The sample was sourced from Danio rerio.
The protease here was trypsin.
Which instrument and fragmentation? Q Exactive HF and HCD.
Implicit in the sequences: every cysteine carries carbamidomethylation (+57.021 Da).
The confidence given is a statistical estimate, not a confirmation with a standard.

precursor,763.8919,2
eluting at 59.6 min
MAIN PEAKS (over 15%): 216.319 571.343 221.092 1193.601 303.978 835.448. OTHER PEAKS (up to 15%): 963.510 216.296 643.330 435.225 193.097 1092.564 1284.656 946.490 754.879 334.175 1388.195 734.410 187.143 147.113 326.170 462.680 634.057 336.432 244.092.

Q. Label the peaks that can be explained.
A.
- 147.11: y1
- 571.34: y5
- 734.41: y6
- 835.45: y7
- 963.51: y8
- 1092.56: y9
- 1193.60: y10
- 221.09: b2
- 334.18: b3
- 435.23: b4
- 946.49: y8-17
- 193.10: a2
- 754.88: parent-18^2+
- 326.17: int. PEV

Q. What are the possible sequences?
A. GYLTEQTYPEVVK (99%)

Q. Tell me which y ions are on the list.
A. y1, y5, y6, y7, y8, y9 and y10.

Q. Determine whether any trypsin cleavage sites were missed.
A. Missed cleavages: none.

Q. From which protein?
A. Serine/threonine protein phosphatase 2A regulatory subunit (ppp2r5ea, Q8AXX6), residues 105 to 117.

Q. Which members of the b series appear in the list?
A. b2, b3 and b4.